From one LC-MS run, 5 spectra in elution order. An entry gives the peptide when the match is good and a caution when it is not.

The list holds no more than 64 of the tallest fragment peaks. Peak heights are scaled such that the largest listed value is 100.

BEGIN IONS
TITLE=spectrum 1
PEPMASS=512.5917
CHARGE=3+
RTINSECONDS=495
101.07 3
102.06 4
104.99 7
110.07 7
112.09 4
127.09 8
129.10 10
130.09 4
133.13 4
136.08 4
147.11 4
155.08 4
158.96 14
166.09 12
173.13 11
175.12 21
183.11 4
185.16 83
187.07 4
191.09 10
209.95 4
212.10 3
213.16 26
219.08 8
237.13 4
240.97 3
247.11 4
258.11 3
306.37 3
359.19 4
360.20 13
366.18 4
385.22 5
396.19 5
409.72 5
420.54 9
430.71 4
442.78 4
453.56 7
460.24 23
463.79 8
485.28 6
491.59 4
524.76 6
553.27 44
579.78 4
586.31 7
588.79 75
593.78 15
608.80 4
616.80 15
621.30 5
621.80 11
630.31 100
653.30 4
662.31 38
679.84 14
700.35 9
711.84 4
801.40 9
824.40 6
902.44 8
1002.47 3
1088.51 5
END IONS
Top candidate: LVM[Oxidation]AGETTNSRGQR - 99%
Precursor neutral mass: 1534.753 Da
Annotated peaks:
175.12: y1
359.19: y6^2
409.72: y7^2
460.24: y8^2
524.76: y9^2
553.27: y10^2
662.31: y12^2
711.84: y13^2
213.16: b2
360.20: b3
588.79: b11^2
586.31: y5-17
700.35: y6-17
902.44: y8-17
1088.51: y10-17
630.31: y12-64^2
653.30: y12-18^2
679.84: y13-64^2
579.78: b11-18^2
185.16: a2
187.07: int GE
191.09: int M[Oxidation]A-28
219.08: int M[Oxidation]A
247.11: int VM[Oxidation]
258.11: int AGE
101.07: immonium Q
102.06: immonium E
112.09: immonium R-17

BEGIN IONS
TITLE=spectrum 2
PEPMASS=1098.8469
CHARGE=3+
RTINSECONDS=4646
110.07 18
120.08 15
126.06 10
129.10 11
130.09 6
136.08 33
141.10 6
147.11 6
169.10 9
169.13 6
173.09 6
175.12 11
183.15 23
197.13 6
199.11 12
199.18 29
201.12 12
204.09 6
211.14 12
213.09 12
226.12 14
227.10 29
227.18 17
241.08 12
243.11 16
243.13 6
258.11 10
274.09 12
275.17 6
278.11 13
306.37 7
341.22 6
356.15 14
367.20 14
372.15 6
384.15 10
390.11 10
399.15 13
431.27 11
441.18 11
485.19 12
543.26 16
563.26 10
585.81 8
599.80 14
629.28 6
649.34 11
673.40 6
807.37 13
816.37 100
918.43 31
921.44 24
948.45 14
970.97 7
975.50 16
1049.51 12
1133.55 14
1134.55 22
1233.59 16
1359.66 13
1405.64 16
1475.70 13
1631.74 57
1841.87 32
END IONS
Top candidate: LLNQEEGEYYNVPIPEGDEEGNMELRQK via the M+1 peak - 85%; else something else - 15%
Precursor neutral mass: 3293.519 Da (M+1 peak)
Annotated peaks:
147.11: y1
275.17: y2
431.27: y3
673.40: y5
975.50: y8
1233.59: y10
1405.64: y12
1631.74: y14
816.37: y14^2
1841.87: y16
921.44: y16^2
970.97: y17^2
227.18: b2
341.22: b3
129.10: y1-18
130.09: y1-17
807.37: y14-18^2
199.18: a2
169.13: int VP-28
183.15: int PI-28
197.13: int VP
199.11: int PE-28
211.14: int PI
227.10: int PE
243.11: int NQ
243.13: int EL
258.11: int QE
278.11: int YN
372.15: int NQE
399.15: int PEGD
441.18: int YYN
136.08: immonium Y

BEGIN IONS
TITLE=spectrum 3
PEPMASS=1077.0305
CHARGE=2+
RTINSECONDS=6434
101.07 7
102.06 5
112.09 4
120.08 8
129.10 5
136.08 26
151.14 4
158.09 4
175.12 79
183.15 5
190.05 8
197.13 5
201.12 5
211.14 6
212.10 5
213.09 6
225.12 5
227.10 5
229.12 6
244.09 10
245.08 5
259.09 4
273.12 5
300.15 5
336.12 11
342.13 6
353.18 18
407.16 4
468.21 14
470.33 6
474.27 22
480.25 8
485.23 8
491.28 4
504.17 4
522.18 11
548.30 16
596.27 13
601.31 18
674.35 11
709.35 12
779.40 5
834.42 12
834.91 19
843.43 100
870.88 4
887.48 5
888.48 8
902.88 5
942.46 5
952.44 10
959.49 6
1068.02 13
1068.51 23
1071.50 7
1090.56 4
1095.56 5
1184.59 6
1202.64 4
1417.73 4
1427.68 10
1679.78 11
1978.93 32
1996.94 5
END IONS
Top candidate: [Gln->pyro-Glu]-QIQDQLNELEERAEALDR - 99%
Precursor neutral mass: 2152.046 Da
Annotated peaks:
175.12: y1
474.27: y4
674.35: y6
959.49: y8
601.31: y10^2
779.40: y13^2
843.43: y14^2
225.12: b2
353.18: b3
468.21: b4
596.27: b5
709.35: b6
952.44: b8
1679.78: b14
1978.93: b17
158.09: y1-17
273.12: y2-17
942.46: y8-17
1071.50: y9-17
1184.59: y10-17
1427.68: y12-17
834.42: y14-18^2
834.91: y14-17^2
197.13: a2
1068.02: prec-18^2
1068.51: prec-17^2
201.12: int LD-28
229.12: int LD
244.09: int QD
259.09: int EE
300.15: int ALD
485.23: int IQDQ
101.07: immonium Q
102.06: immonium E
112.09: immonium R-17

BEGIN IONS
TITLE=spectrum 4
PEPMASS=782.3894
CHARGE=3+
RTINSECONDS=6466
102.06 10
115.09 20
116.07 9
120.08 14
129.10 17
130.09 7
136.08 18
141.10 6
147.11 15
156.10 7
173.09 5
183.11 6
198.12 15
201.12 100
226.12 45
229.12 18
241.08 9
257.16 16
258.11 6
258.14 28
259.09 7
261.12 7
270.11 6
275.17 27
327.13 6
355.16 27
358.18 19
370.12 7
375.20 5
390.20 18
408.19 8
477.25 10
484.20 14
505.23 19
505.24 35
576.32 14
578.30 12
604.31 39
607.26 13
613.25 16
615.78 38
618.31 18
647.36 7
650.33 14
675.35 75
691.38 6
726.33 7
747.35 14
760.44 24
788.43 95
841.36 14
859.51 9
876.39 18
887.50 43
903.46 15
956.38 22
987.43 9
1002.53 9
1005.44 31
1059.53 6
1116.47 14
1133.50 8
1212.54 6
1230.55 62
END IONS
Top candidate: N[Deamidated]IPPYFVALVPQEEELDDQK - 99%
Precursor neutral mass: 2344.146 Da
Annotated peaks:
147.11: y1
275.17: y2
390.20: y3
505.23: y4
618.31: y5
747.35: y6
876.39: y7
1005.44: y8
1133.50: y9
1230.55: y10
615.78: y10^2
229.12: b2
903.46: b8
129.10: y1-18
130.09: y1-17
257.16: y2-18
258.14: y2-17
987.43: y8-18
1116.47: y9-17
1212.54: y10-18
607.26: y10-17^2
201.12: a2
198.12: int PQ-28
226.12: int PQ
241.08: int EE-18
258.11: int QE
259.09: int EE
261.12: int PY
355.16: int PQE
358.18: int PPY
408.19: int PYF
484.20: int PQEE
505.24: int PPYF
578.30: int PYFVA
604.31: int PPYFV
613.25: int PQEEE
675.35: int PPYFVA
691.38: int PYFVAL
726.33: int PQEEEL
102.06: immonium E
120.08: immonium F
136.08: immonium Y

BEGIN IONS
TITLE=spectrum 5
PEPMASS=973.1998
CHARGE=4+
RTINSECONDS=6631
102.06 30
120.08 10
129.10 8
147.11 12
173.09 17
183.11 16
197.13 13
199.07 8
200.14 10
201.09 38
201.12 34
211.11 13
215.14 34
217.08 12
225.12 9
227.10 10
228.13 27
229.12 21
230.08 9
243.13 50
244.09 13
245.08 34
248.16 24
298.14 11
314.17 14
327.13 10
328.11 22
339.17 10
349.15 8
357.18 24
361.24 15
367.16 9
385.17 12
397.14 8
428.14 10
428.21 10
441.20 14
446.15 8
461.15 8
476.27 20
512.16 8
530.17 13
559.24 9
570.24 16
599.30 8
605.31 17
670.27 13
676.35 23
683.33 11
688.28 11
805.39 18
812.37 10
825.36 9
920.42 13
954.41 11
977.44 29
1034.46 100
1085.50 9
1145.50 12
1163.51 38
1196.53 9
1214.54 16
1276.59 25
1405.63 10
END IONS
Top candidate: EVSSPDDLELELENLEINDDTLELEGGDEAEDLTK via the M+1 peak - 80%; else EVSSPDDLELELEN[Deamidated]LEINDDTLELEGGDEAEDLTK - 5%; else something else - 15%
Either deamidation, or the instrument picked a heavier isotope.
Precursor neutral mass: 3888.770 Da (M+1 peak)
Annotated peaks, taking the likeliest candidate:
147.11: y1
248.16: y2
361.24: y3
476.27: y4
605.31: y5
676.35: y6
805.39: y7
920.42: y8
977.44: y9
1034.46: y10
1163.51: y11
1276.59: y12
1405.63: y13
229.12: b2
1085.50: b10
1214.54: b11
129.10: y1-18
1145.50: y11-18
211.11: b2-18
298.14: b3-18
385.17: b4-18
825.36: b8-18
954.41: b9-18
1196.53: b11-18
102.06: a1
201.12: a2
173.09: int EA-28
197.13: int TL-18
199.07: int DT-18
200.14: int NL-28
201.09: int EA
215.14: int TL
217.08: int DT
225.12: int LE-18
228.13: int NL
230.08: int ND
243.13: int LE
244.09: int EN
245.08: int DE
328.11: int PDD
339.17: int LEN-18
357.18: int LEN
441.20: int PDDL
446.15: int NDDT
570.24: int PDDLE
683.33: int PDDLEL

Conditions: Species of origin: Homo sapiens. The study maps site-specific nuclear protein phosphorylation in resting T lymphocytes and in T lymphocytes stimulated with IL-2 for five minutes. SILAC labelling mixes both states in every run, and phosphopeptides were enriched with TiO2. The experiment was done in three biological replicates, each fractionated into several runs. SILAC-labelled resting and IL-2-stimulated (5 min) T lymphocytes were mixed, nuclei isolated, proteins digested, phosphopeptides enriched with TiO2 beads and fractionated; LC-MS/MS on a Q Exactive. Conditions of this sample: material: T lymphocyte nuclei; silac mix: resting vs IL-2 stimulated 5 min. Peptides were generated by digestion with trypsin. Fragmentation by HCD.